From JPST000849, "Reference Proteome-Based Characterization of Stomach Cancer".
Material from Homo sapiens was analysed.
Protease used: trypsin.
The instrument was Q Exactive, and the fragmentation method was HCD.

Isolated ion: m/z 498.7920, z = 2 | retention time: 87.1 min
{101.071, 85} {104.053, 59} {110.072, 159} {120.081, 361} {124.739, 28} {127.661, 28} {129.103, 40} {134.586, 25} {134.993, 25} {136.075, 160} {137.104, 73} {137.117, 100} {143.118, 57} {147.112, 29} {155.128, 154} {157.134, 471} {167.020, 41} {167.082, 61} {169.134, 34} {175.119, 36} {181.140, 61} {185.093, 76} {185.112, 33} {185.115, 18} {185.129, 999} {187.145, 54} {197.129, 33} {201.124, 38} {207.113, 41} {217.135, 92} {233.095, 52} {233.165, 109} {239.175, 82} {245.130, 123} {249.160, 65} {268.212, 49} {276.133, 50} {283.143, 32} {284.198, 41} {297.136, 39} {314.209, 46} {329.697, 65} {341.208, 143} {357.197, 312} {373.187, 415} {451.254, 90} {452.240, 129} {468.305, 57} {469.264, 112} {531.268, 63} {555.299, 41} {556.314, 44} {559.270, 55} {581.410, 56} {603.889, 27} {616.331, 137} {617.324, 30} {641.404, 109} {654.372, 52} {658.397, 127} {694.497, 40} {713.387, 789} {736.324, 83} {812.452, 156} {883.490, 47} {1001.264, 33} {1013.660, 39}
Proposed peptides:
1. LAVPFQWK(+8.01) (prob. 99%)
Elemental formula: C44[13C]6H73N9[15N]2O10
Theoretical neutral mass: 995.5684 Da
Error: +1.1 ppm
Bond coverage: 7 of 7
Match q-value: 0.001
Order taken from the database: none
Fragment annotation: 185.129 (b2+), 713.387 (y5+), 157.134 (a2+), 373.187 (int(PFQ)), 120.081 (immonium F), 357.197 (y5++), 812.452 (y6+), 155.128 (y1+), 341.208 (y2+), 616.331 (y4+), 452.240 (y3-NH3+), 245.130 (int(PF)), 469.264 (y3+), 137.117 (y1-H2O+), 217.135 (int(PF-CO)), 451.254 (y3-H2O+), 101.071 (immonium Q), 559.270 (int(PFQW)), 276.133 (int(FQ)), 883.490 (y7+), 284.198 (b3+), 169.134 (int(VP-CO)), 197.129 (int(VP))